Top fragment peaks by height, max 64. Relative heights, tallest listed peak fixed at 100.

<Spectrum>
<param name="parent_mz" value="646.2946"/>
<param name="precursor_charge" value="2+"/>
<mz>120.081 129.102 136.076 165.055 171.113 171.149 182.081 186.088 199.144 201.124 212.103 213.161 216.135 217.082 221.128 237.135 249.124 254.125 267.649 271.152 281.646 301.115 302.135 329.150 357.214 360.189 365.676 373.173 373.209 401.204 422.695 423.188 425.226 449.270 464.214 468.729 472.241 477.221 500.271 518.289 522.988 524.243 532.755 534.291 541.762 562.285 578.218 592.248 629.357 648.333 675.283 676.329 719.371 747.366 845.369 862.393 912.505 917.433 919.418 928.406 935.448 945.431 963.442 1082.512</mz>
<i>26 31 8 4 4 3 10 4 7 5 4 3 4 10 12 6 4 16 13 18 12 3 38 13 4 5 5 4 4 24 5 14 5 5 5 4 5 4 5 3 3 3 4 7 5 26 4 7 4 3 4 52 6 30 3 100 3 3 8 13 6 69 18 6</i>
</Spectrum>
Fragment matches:
mz,ion
862.393,b8
945.431,b9-H2O
676.329,b6
747.366,b7
120.081,imm. F
562.285,b5
271.152,b2
963.442,b9
254.125,b2-NH3
423.188,b8-NH3 2+
329.150,y2
221.128,internal-TF-CO
281.646,b5 2+
182.081,y1
217.082,internal-DT
136.076,imm. Y
592.248,internal-PGHNAD
534.291,a5
719.371,a7
935.448,a9
422.695,b8-H2O 2+
425.226,b4
365.676,b7-NH3 2+
249.124,internal-TF
477.221,internal-PGHNA
186.088,internal-NA
845.369,b8-NH3
301.115,internal-NAD
648.333,a6
Peptide candidates:
- NRPGHNADTFY - very strong, 99%
Chemical formula: C56H78N18O18
Intensity explained: 66%
Bond coverage: 8 of 10
Protein: Major facilitator superfamily (MFS) profile domain-containing protein (mct-2, Q9UAT3)
Location: 266-276
Species: Caenorhabditis elegans

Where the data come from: The sample is from Caenorhabditis elegans. Experimental condition: strain: syp-4::ha(ie29); gfp::cosa-1(meIs8); genotype: HA-tagged SYP-4, GFP-tagged COSA-1; material: meiotic nuclei from germline; time: young adult (48 hours after L1); medium: peptone-enriched nematode growth medium with E. coli OP50; treatment: bait: anti-HA antibody (SYP-4::HA); extract: anti-HA immunoprecipitation, in-gel digestion. The peptides result from digestion with chymotrypsin.